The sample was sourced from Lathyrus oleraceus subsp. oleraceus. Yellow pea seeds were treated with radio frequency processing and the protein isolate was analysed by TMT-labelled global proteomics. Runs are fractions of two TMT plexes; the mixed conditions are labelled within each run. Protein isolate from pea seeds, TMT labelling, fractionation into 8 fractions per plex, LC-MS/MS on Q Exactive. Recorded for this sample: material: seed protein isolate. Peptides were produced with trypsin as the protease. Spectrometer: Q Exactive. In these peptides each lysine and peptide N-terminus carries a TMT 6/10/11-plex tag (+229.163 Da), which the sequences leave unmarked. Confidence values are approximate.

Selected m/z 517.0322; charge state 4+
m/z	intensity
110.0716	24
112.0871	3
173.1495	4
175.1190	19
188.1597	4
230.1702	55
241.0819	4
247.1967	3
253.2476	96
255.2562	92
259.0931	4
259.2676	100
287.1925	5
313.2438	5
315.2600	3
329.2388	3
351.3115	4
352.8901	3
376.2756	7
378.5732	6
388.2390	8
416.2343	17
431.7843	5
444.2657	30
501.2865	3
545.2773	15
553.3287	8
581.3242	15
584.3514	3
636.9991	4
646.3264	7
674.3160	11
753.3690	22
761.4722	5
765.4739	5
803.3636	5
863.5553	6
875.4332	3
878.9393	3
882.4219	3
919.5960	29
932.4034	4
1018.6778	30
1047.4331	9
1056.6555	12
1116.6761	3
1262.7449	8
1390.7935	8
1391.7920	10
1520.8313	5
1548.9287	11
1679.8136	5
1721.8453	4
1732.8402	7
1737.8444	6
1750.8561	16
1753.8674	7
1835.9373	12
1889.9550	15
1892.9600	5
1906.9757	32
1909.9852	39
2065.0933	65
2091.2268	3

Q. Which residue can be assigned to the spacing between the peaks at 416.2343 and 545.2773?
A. Spacing 129.0430 -> glutamate (E), residue mass 129.0426.

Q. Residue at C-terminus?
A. R = arginine.

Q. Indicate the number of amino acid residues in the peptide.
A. Number of residues: 11.

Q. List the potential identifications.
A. GEEEEEDKKER
Reliability: 0.99

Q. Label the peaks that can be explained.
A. R-NH3 immonium 112.0871, y1 175.1190, cleaved tag 230.1702, b1 287.1925, y5(3+) 378.5732, a2 388.2390, b2 416.2343, b3 545.2773, a4 646.3264, b4 674.3160, b5 803.3636, b6 932.4034, y4 1018.6778, b7 1047.4331, y5-NH3 1116.6761, y6 1262.7449, y7 1391.7920, y8 1520.8313, precursor 2065.0933